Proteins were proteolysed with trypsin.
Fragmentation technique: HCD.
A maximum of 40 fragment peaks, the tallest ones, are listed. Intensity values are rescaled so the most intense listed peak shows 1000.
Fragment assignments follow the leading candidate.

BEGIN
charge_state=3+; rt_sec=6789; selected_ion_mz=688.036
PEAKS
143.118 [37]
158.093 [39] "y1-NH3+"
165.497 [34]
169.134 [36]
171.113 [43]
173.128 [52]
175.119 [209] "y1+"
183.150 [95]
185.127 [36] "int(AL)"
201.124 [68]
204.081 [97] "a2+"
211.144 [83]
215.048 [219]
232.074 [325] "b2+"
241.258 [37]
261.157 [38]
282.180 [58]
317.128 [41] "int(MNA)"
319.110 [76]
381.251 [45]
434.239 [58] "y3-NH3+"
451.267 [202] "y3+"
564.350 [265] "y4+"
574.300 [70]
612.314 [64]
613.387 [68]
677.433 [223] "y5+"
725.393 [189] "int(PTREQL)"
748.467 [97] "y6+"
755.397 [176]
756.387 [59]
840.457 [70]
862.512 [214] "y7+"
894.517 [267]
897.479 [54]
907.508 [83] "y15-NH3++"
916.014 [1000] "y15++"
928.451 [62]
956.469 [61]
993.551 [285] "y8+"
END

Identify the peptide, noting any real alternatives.
AC(+57.02)PTREQLLMNALLYLR (very strong)

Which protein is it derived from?
Midasin (MDN1, Q9NU22), residues 3491 to 3507.

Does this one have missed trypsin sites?
Count: 1. Location: after R5.

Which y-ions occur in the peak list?
y1, y3, y4, y5, y6, y7, y8 and y15.